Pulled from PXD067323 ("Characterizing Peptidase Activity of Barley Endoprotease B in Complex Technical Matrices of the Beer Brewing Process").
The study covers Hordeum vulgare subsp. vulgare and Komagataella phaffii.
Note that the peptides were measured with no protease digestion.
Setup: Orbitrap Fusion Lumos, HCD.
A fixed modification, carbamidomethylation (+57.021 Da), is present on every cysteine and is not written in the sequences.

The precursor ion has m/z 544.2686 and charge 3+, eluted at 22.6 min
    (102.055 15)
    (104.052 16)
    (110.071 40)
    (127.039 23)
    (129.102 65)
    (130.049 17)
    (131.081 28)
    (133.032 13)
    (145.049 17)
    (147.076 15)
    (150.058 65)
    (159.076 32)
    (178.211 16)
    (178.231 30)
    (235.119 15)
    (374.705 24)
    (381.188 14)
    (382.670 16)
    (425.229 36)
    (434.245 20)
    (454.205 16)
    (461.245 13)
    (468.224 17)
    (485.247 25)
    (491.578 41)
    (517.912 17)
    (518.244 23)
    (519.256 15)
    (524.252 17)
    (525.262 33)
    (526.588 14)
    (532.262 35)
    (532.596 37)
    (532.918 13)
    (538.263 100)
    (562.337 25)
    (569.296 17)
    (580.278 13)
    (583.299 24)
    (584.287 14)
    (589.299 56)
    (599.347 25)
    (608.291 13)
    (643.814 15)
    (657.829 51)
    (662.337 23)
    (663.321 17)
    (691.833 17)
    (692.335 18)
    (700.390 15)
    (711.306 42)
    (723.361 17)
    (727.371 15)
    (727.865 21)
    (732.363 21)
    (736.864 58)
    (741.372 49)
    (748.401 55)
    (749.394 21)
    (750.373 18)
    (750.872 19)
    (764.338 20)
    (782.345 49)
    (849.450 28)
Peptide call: GTGTHGAEATGEKKGVM
Assignment confidence: secure
Modified residues: none
Elemental formula: C66H111N21O25S
Precursor mass error: +3.6 ppm
Intensity explained: 59%
Source protein: Dehydrin (LOC123452064, A0A287S8C1)
Precursor neutral mass: 1629.784 Da
Order taken from the database: G1-T2, G3-T4, G6-A7, G11-E12
Matched peaks: y1 = 150.058, y4 = 434.245, y5 = 562.337, y7 = 748.401, y7²⁺ = 374.705, y8 = 849.450, y8²⁺ = 425.229, y10²⁺ = 525.262, y12²⁺ = 589.299, y13²⁺ = 657.829, y15²⁺ = 736.864, y15³⁺ = 491.578, b2 = 159.076, b5 = 454.205, b8 = 711.306, b9 = 782.345, b14²⁺ = 663.321, b15²⁺ = 691.833, b16²⁺ = 741.372, y15-H2O²⁺ = 727.865, b9-H2O = 764.338, b9-H2O²⁺ = 382.670, b16-H2O²⁺ = 732.363, a2 = 131.081, prec-H2O³⁺ = 538.263, E immonium = 102.055, M immonium = 104.052, H immonium = 110.071, b15²⁺+i = 692.335